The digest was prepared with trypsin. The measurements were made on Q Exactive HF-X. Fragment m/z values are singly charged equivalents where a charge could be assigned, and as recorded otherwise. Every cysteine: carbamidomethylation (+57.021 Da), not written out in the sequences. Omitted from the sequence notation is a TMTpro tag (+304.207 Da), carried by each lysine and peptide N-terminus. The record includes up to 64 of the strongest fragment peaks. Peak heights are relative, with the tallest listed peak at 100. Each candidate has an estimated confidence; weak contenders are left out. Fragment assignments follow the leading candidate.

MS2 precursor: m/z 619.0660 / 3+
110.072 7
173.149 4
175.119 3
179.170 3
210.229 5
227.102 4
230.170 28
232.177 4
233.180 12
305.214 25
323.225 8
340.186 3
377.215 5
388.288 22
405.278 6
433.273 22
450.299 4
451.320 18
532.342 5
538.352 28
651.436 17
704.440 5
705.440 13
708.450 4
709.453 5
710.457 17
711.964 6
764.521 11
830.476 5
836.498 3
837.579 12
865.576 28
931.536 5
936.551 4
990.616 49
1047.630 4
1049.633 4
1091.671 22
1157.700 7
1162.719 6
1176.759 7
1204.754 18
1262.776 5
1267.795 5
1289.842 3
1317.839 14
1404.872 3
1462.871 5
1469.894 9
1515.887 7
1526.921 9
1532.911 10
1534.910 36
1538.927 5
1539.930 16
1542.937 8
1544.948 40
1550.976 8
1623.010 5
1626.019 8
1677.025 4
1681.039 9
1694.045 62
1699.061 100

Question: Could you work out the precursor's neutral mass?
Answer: Taking the proton mass 1.00728 off the m/z and then multiplying by 3 gives 1854.176 Da.

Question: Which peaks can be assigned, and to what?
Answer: 305.214 whole tag, 340.186 internal-PEL, 405.278 a1+, 433.273 b1+, 451.320 y1+, 538.352 y2+, 651.436 y3+, 711.964 y7++, 764.521 y4+, 837.579 a2+, 865.576 b2+, 990.616 y6+, 1091.671 b4+, 1176.759 a5+, 1204.754 b5+, 1289.842 a6+, 1317.839 b6+, 1404.872 b7+

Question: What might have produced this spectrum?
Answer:
  QKPELLSK (99%)

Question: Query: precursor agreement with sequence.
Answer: Calc. m/z 619.0659, error +0.1 ppm.